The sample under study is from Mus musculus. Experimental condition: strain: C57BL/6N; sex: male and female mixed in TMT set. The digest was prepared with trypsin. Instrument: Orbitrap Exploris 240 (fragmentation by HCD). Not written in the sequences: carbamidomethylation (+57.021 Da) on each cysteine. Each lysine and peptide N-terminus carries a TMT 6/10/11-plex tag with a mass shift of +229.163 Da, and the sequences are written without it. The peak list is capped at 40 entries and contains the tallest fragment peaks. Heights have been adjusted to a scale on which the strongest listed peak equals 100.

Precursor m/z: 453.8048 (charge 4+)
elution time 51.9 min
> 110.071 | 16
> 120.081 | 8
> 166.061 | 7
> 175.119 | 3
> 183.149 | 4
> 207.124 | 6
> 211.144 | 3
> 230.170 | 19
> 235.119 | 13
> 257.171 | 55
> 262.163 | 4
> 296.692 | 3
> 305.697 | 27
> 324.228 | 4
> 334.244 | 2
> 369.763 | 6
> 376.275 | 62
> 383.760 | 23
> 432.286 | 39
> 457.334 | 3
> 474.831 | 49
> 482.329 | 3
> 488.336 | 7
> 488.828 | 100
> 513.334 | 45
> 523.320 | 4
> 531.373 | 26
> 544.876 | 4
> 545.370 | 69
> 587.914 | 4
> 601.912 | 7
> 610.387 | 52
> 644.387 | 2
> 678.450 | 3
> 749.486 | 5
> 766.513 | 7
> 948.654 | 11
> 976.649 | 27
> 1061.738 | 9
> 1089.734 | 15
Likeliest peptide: IRPVAPLLIPHK 99%
Mods: only the fixed ones
Formula: C81[13C]8H152N20[15N]2O17
Calculated monoisotopic mass: 1811.1915 Da
Precursor error: -0.8 ppm
Explained intensity: 83%
Bond coverage: 7 of 11
Source protein: Steroid 17-alpha-hydroxylase/17,20 lyase (Cyp17a1, P27786)
Position in protein: 362-373
Measured neutral mass: 1811.190 Da
Peak identities:
110.07 → imm. H
183.15 → int(PL-28)
207.12 → int(PH-28)
211.14 → int(PL)
230.17 → whole tag
235.12 → int(PH)
257.17 → y_2^2
305.70 → y_3^2
324.23 → int(PLL)
376.28 → y_1
383.76 → b_5^2
432.29 → b_6^2
482.33 → b_2-17
488.83 → b_7^2
513.33 → y_2
545.37 → b_8^2
601.91 → b_9^2
610.39 → y_3
678.45 → b_4-17
749.49 → b_5-17
766.51 → b_5
948.65 → a_7
976.65 → b_7
1061.74 → a_8
1089.73 → b_8